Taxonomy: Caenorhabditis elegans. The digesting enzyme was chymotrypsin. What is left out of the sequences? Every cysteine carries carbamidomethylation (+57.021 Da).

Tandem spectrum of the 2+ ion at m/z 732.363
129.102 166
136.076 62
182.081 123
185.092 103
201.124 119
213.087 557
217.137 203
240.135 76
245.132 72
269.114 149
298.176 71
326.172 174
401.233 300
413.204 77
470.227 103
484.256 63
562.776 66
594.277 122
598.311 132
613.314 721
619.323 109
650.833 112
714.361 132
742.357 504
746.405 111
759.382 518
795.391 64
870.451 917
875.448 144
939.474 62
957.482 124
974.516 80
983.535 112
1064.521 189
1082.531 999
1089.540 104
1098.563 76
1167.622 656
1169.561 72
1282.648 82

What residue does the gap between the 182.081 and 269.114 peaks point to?
They sit 87.033 apart, and that matches serine (S) (residue mass 87.032).

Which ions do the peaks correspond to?
1082.53 -> b9; 870.45 -> b7; 613.31 -> b5; 213.09 -> internal PD; 742.36 -> b6; 401.23 -> b3; 217.14 -> a2; 1064.52 -> b9-H2O; 326.17 -> internal PDI; 269.11 -> y2; 598.31 -> b10^2; 714.36 -> a6; 182.08 -> y1; 594.28 -> y5; 201.12 -> internal IS; 470.23 -> internal PDEK; 185.09 -> internal PD-CO; 1282.65 -> b11; 413.20 -> internal PDIS; 245.13 -> b2; 484.26 -> b8^2; 136.08 -> imm(Y)

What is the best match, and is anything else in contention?
#1 MLRPDEKPDISY	secure

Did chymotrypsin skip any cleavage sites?
n = 1; after L2.

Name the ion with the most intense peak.
The peak at m/z 1082.531 is b9: the first 9 residues (MLRPDEKPD), charge 1+.